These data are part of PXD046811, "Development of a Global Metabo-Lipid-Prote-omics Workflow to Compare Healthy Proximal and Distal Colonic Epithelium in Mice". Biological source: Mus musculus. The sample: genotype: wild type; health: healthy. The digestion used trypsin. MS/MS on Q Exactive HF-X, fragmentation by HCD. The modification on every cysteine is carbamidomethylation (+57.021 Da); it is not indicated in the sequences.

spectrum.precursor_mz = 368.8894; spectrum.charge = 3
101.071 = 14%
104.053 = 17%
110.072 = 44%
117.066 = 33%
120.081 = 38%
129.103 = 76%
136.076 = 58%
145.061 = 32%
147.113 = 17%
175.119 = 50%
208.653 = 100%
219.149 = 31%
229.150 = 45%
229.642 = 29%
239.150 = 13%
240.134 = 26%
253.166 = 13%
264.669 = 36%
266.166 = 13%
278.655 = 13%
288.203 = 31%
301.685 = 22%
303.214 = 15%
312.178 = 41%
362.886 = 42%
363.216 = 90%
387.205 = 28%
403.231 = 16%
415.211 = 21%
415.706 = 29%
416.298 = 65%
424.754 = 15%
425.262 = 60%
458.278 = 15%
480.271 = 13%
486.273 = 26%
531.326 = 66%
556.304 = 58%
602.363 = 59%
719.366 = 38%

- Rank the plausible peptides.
  QKFVADLRK
Confidence in the match: 99%
Competing matches: none

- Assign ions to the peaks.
    147.113 y1
  303.214 y2
  416.298 y3
  208.653 y3^2
  531.326 y4
  266.166 y4^2
  602.363 y5
  301.685 y5^2
  424.754 y7^2
  129.103 y1-18
  239.150 b2-18
  240.134 b2-17
  120.081 b2-18^2
  387.205 b3-17
  486.273 b4-17
  101.071 a1
  362.886 prec-18^3
  363.216 prec-17^3

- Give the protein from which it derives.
  Phosphomannomutase 2 (Pmm2, Q9Z2M7), residues 151 to 159.

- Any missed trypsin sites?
  2, after K2 and R8.